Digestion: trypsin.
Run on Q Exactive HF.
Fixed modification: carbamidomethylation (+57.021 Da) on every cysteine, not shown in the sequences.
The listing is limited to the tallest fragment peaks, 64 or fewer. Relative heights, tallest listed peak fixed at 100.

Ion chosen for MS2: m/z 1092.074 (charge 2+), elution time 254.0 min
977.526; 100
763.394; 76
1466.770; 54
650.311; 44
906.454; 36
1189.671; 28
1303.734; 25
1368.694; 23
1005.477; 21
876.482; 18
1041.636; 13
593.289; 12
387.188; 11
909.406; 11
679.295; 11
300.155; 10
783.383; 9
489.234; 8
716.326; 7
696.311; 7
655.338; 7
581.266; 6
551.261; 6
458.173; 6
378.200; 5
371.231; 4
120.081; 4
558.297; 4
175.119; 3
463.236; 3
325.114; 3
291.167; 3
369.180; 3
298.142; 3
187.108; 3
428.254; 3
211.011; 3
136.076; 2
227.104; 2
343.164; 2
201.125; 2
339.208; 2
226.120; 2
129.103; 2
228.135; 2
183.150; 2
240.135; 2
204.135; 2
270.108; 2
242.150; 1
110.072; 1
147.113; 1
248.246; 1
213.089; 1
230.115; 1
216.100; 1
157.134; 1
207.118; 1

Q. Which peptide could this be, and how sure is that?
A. {"LADVGFNYNVITILGSQSSGK": 0.99}

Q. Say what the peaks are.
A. 147.113 y1 +K, 204.135 y2 +G, 291.167 y3 +S, 378.200 y4 +S, 593.289 y6 +SQ, 650.311 y7 +G, 763.394 y8 +L, 876.482 y9 +I, 977.526 y10 +T, 1189.671 y12 +VI, 1303.734 y13 +N, 1466.770 y14 +Y, 300.155 b3 +LAD, 129.103 y1-H2O, 187.108 y2-NH3, 489.234 y5-NH3, 157.134 a2, 216.100 int SQ, 343.164 int ADVG, 371.231 int ILGS, 428.254 int NVIT, 120.081 F immonium, 136.076 Y immonium

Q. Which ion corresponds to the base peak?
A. Ion y10 is the peak at m/z 977.526: the last 10 residues (TILGSQSSGK), charge 1+.